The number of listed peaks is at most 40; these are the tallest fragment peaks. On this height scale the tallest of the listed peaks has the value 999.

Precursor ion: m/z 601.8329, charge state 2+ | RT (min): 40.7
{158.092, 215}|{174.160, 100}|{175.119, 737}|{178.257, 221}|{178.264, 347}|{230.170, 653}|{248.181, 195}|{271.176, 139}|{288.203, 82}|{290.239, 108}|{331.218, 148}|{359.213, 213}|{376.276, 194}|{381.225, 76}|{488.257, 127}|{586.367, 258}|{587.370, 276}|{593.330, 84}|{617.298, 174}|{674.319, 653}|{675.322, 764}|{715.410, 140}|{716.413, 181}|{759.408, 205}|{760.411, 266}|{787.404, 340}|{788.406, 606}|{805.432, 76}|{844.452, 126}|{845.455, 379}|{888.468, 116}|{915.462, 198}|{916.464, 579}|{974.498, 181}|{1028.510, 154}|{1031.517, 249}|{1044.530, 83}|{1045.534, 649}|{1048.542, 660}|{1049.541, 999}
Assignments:
| m/z | ion |
|---|---|
| 175.119 | y1 +R |
| 288.203 | y2 +L |
| 586.367 | y5 +GIQ |
| 715.410 | y6 +E |
| 844.452 | y7 +E |
| 359.213 | b1 +[TMT6plex]-E |
| 488.257 | b2 +E |
| 617.298 | b3 +E |
| 674.319 | b4 +G |
| 787.404 | b5 +I |
| 915.462 | b6 +Q |
| 158.092 | y1-NH3 |
| 271.176 | y2-NH3 |
| 331.218 | a1 |
| 759.408 | a5 |
| 230.170 | whole tag |
Likeliest peptide: [TMT6plex]-EEEGIQLR, probability 0.80; else [TMT6plex]-EEEGLQLR, probability 0.15
I/L variants: identical fragment masses.

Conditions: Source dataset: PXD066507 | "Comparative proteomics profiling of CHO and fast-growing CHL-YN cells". The sample was obtained from Cricetulus griseus. Enzymatic digestion was performed using trypsin. Recorded with HCD fragmentation (instrument: Orbitrap Fusion Lumos).